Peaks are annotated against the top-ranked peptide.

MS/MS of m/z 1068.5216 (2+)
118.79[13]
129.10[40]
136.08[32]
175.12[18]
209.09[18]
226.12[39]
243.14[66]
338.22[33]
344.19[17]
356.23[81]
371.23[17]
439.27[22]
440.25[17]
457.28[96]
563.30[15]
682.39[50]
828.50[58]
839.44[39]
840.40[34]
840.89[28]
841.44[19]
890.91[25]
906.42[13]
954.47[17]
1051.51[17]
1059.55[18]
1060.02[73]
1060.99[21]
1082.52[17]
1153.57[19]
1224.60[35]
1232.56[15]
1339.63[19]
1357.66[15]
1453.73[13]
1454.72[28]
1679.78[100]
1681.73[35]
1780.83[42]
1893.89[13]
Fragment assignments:
* 175.12 = y_1
* 563.30 = y_4
* 839.44 = y_6
* 954.47 = y_7
* 1082.52 = y_8
* 1153.57 = y_9
* 1224.60 = y_10
* 1339.63 = y_11
* 1679.78 = y_14
* 1780.83 = y_15
* 890.91 = y_15^2+
* 1893.89 = y_16
* 243.14 = b_2
* 356.23 = b_3
* 457.28 = b_4
* 226.12 = b_2-NH3
* 338.22 = b_3-H2O
* 439.27 = b_4-H2O
* 440.25 = b_4-NH3
* 136.08 = imm. Y
Peptide: NKITPNEDAAQDYLTC[+71.0371]LR
Confidence: 0.70

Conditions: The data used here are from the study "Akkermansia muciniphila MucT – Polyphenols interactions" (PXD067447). The sample originates from Akkermansia muciniphila ATCC BAA-835. The sample: strain: MucT (ATCC BAA-835); material: cells; medium: basal medium; treatment: vehicle control; time: 21 h. The proteins had been digested by trypsin. Acquisition details: instrument Orbitrap Exploris 480, fragmentation HCD.